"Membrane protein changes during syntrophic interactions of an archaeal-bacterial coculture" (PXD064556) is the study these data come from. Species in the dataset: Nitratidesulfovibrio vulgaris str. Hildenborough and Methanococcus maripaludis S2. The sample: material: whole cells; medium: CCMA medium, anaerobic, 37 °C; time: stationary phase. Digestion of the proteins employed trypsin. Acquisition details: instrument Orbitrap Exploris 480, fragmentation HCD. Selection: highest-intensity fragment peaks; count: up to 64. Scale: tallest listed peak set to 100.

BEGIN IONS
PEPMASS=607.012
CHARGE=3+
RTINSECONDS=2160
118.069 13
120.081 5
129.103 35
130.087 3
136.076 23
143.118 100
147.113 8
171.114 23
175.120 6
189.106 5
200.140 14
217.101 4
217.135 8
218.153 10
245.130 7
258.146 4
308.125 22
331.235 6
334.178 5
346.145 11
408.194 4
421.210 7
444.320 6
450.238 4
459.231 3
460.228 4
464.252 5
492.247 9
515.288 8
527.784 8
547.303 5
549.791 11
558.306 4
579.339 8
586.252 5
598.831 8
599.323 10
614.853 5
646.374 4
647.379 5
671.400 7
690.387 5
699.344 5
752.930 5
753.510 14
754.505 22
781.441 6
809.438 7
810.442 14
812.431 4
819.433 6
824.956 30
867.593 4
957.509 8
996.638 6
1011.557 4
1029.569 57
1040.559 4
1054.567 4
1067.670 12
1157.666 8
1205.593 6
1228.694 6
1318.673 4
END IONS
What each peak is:
147.11	y1
218.15	y2
331.24	y3
444.32	y4
690.39	y6
819.43	y7
1029.57	y9
515.29	y9 2+
1157.67	y10
579.34	y10 2+
1228.69	y11
614.85	y11 2+
671.40	y12 2+
752.93	y13 2+
781.44	y14 2+
824.96	y15 2+
171.11	b2
258.15	b3
129.10	y1-H2O
130.09	y1-NH3
200.14	y2-H2O
1011.56	y9-H2O
143.12	a2
308.13	int(SGY)
334.18	int(GYL)
421.21	int(ISGY)
586.25	int(PLEMD)
699.34	int(PLEMDI)
136.08	imm. Y
First choice: GISGYLAKPLEMDILAK [almost certain, 99%]
PTMs: none | Formula: C83H139N19O24S | Calculated monoisotopic mass: 1817.9961 Da | Intensity explained: 63% | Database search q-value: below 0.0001 | Species: Nitratidesulfovibrio vulgaris | Observed mass: 1818.014 Da | Stretches of unproven order: G1-I2, P9-L10, M12-D13